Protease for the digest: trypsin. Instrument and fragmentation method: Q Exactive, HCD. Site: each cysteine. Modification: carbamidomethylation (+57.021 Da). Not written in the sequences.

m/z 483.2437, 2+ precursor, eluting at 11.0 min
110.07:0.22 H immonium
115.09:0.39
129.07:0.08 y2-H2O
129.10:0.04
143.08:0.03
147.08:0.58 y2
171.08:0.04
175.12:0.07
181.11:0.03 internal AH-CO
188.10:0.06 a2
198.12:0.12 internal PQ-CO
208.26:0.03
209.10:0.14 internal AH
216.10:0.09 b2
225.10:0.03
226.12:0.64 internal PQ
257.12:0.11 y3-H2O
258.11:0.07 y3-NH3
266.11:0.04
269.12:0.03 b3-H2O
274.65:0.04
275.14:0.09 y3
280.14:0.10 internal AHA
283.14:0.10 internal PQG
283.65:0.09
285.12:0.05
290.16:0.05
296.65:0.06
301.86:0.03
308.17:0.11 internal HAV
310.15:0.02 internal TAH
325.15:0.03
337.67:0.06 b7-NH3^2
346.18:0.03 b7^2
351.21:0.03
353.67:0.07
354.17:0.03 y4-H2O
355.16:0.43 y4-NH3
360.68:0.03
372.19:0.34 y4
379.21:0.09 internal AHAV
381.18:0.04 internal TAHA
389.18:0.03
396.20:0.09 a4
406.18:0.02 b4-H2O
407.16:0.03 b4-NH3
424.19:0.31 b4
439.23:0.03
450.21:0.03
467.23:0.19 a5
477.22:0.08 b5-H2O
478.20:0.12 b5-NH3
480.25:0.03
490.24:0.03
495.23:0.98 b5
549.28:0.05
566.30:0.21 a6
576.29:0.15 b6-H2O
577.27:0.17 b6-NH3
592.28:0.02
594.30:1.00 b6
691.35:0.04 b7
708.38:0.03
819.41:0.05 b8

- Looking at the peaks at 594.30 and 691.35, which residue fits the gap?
  Gap of 97.05 observed, consistent with residue mass 97.05 for proline (P).

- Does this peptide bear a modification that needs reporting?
  No.

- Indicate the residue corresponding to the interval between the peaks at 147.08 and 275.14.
  The spacing comes out at 128.06. That corresponds to glutamine (Q), residue mass 128.06.

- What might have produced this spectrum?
  NTAHAVPQGA
Certainty: 99%

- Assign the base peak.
  Peak m/z 594.30 -> b6: the first 6 residues (NTAHAV), charge 1+.